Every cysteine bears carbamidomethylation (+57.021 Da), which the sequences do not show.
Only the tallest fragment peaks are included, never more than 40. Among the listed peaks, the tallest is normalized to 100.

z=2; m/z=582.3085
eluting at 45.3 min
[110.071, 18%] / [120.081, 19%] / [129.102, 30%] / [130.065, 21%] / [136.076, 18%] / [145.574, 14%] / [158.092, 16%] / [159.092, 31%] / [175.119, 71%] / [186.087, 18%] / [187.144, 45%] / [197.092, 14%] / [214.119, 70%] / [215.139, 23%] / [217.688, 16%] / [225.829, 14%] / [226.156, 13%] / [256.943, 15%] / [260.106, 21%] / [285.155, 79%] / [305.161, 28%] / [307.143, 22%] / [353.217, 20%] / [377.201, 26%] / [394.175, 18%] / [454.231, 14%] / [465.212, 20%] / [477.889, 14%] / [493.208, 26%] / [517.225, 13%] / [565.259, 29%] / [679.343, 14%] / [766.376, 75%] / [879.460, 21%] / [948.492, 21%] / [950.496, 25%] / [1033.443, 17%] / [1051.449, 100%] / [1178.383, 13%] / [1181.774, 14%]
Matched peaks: y1-H2O 129.102; b2-NH3 197.092; b2 214.119; b3 285.155; y3 394.175; y4 465.212; y6 679.343; y7 766.376; y8 879.460; y9 950.496
Peptide: VNAISLTACSK
Conf.: confident, 99%
Theoretical neutral mass: 1162.6016 Da; Error: +0.7 ppm; Matched intensity: 33%; Bonds covered: 6 of 10; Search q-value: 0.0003; Protein match: Adenylyl cyclase-associated protein (A0A0F7ST07); Protein positions: 393-403; Order not shown by the fragments: V1-N2, L6-T7, C9-K11

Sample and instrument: Sample source (organism): Phaffia rhodozyma. Recorded for this sample: strain: CBS 6938; genotype: wild type; material: cells; time: 12 h culture; extract: K-ε-GG ubiquitin remnant peptide enrichment. Proteolysis was carried out with trypsin. Tandem mass spectra were obtained on Q Exactive HF-X by means of HCD fragmentation.